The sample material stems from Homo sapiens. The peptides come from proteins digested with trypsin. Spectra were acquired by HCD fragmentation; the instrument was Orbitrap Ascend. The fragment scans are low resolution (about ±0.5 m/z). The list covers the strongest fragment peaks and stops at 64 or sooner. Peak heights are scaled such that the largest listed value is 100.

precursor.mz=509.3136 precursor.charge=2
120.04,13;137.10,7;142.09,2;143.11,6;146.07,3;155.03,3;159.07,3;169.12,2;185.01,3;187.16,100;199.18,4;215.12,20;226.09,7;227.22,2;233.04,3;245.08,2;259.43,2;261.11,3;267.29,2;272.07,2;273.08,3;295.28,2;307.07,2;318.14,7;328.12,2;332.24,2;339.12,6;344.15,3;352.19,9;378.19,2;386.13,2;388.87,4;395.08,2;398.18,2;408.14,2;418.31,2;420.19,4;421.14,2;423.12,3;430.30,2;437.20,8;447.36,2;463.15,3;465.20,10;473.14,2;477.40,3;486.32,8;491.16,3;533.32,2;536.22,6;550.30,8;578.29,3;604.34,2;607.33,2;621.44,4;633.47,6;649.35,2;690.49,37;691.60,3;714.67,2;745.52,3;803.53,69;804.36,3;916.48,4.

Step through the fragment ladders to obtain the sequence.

Precursor record: m/z 509.3136 | charge 2+ | neutral mass 1016.613 Da.

The y-ion series, read from the C-terminus, with a start of 19.018 (water plus a proton):
y? 155.03: +136.01 = a stretch of undetermined residues
y? 226.09: +71.06 = A
y? 339.12: +113.03 = L/I
y? 486.32: +147.20 = F
y? 633.47: +147.15 = F
y? 690.49: +57.02 = G
y? 803.53: +113.04 = L/I
y? 916.48: +112.95 = L/I
How far from the last y ion to MH+? 101.14 = T

Sequence with mass gaps: TLLGFFLA<136.01>. Leu and Ile weigh the same, so both are written L.

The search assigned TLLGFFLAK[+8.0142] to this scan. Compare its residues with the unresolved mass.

K[+8.0142] weighs 136.109, for the gap of 136.01.
Its calculated mass is 1016.615 Da, and the precursor gives 1016.613.

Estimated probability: 99%
Ions assigned:
  155.03 y1
  226.09 y2
  339.12 y3
  486.32 y4
  633.47 y5
  690.49 y6
  803.53 y7
  916.48 y8
  215.12 b2
  137.10 y1-H2O
  187.16 a2
  120.04 imm(F)
  691.60 y6 iso1
  804.36 y7 iso1